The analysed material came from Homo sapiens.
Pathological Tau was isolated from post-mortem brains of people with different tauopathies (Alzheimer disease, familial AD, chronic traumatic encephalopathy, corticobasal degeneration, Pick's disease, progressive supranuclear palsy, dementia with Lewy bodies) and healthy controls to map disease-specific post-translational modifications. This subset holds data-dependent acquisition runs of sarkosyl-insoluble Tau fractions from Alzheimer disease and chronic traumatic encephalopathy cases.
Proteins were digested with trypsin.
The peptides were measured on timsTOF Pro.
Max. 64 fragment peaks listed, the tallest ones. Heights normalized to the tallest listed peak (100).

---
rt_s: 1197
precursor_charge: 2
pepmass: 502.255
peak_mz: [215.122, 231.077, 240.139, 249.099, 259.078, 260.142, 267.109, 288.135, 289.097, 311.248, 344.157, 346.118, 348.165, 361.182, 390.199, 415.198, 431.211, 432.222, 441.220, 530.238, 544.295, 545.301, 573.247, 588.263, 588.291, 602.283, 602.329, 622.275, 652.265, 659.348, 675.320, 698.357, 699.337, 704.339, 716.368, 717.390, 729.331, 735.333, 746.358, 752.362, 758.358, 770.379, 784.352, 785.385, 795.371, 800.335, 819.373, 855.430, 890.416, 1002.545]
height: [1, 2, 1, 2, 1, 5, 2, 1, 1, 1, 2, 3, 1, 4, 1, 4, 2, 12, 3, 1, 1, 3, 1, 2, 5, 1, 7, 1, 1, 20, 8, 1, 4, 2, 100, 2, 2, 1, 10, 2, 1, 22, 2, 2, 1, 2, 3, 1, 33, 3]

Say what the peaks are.
260.142 is a2, 288.135 is b2, 289.097 is internal-C[Propionamide]GG, 346.118 is internal-C[Propionamide]GGG, 415.198 is y3-NH3, 432.222 is y3, 545.301 is y4, 602.329 is y5, 659.348 is y6, 698.357 is y7-H2O, 699.337 is y7-NH3, 716.368 is y7, 890.416 is y8

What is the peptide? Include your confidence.
LC[Propionamide]GGGIQER (firm)

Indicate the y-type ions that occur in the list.
y3, y4, y5, y6, y7 and y8.

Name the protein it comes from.
Spondin-1 (SPON1, Q9HCB6), residues 769 to 777.